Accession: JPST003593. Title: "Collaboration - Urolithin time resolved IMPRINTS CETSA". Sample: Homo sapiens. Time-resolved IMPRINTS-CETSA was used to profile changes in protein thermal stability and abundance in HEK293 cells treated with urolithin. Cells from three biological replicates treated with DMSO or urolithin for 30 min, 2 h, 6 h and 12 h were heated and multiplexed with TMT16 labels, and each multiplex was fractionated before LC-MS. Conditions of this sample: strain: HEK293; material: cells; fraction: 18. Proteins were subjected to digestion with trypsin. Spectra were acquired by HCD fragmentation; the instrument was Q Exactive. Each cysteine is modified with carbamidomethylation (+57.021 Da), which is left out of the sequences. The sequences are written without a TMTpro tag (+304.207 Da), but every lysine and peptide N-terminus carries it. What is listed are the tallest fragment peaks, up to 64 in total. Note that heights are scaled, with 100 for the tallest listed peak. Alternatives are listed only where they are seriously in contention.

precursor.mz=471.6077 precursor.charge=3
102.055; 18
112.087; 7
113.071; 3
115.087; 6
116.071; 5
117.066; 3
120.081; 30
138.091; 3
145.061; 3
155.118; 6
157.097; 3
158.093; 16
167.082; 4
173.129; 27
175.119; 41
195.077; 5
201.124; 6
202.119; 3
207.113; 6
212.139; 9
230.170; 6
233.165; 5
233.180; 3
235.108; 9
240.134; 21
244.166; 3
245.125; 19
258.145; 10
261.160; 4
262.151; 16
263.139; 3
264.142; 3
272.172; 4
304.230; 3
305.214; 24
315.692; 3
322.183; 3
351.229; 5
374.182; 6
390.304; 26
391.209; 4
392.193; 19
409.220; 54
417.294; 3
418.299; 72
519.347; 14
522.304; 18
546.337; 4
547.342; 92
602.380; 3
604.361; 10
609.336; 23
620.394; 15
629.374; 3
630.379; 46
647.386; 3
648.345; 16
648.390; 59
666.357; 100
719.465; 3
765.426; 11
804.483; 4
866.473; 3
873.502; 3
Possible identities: {"LETVGSIFSR": "near certain, 99%"}
Modifications: only the fixed ones | Formula: C57[13C]7H106N14[15N]2O19 | Calculated mass: 1411.7996 Da | Share of listed intensity explained: 88% | Backbone bonds with an ion: 9 of 9 | Source protein: Small ribosomal subunit protein mS23 (MRPS23, Q9Y3D9) | Residues: 6-15 | Organism: Homo sapiens | Neutral mass: 1411.801 Da | Order taken from the database: none
What each peak is:
m/z 102.06: Imm-E
m/z 112.09: Imm-R-NH3
m/z 117.07: int. GS-CO
m/z 120.08: Imm-F
m/z 145.06: int. GS
m/z 157.10: int. VG
m/z 158.09: y1-NH3
m/z 173.13: int. TV-CO
m/z 175.12: y1
m/z 201.12: int. TV
m/z 207.11: int. FS-CO
m/z 233.17: int. IF-CO
m/z 235.11: int. FS
m/z 240.13: int. TVG-H2O
m/z 245.13: y2-NH3
m/z 258.15: int. TVG
m/z 261.16: int. IF
m/z 262.15: y2
m/z 305.21: tag ion
m/z 390.30: a1
m/z 391.21: y3-H2O
m/z 392.19: y3-NH3
m/z 409.22: y3
m/z 418.30: b1
m/z 519.35: a2
m/z 522.30: y4
m/z 547.34: b2
m/z 609.34: y5
m/z 620.39: a3
m/z 630.38: b3-H2O
m/z 648.35: y6-H2O
m/z 648.39: b3
m/z 666.36: y6
m/z 765.43: y7
m/z 804.48: b5
m/z 866.47: y8
m/z 873.50: b6-H2O